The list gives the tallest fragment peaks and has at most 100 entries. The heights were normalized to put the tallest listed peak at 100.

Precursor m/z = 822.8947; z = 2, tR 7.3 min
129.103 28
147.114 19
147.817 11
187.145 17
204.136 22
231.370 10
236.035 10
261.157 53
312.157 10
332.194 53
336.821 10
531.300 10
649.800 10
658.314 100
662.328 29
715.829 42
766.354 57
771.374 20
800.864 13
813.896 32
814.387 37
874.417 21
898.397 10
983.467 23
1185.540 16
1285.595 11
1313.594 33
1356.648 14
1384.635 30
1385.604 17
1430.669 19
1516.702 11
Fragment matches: 129.10 = y1-H2O+, 147.11 = y1+, 187.15 = a2+, 204.14 = y2+, 261.16 = y3+, 312.16 = b3-H2O+, 332.19 = y4+, 531.30 = y6+, 649.80 = y15-NH3++, 658.31 = y15++, 662.33 = y7+, 715.83 = y16++, 766.35 = y17++, 771.37 = b9+, 813.90 = prec-H2O++, 814.39 = prec-NH3++, 874.42 = y9+, 983.47 = b11+, 1185.54 = b13+, 1285.60 = a14+, 1313.59 = b14+, 1356.65 = a15+, 1384.64 = b15+, 1430.67 = y16+
Proposed peptides: {"ITDGGGGGRPDMAQAGGK": "near certain"}
Modified residues: none; Calculated mass: 1643.7686 Da; Mass error: +3.8 ppm; Intensity explained: 89%; Source protein: Alanine--tRNA ligase (alaS, A0A8S0WYL7); Organism: Acididesulfobacillus acetoxydans; Observed mass: 1643.775 Da; Order not fixed by the main ion series: G4-R9, P10-D11

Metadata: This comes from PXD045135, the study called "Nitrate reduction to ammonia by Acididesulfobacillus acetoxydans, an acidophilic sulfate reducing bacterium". The sample originates from Acididesulfobacillus acetoxydans. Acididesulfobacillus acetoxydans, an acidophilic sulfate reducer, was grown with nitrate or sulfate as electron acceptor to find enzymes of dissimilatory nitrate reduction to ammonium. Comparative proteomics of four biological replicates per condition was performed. Conditions of this sample: strain: DSM 29876; material: cells; medium: anoxic basal medium with glycerol and yeast extract; time: mid-exponential phase; treatment: nitrate as electron acceptor (20 mM nitrate). Enzyme: trypsin. Spectra were acquired by HCD fragmentation; the instrument was Orbitrap Exploris 480.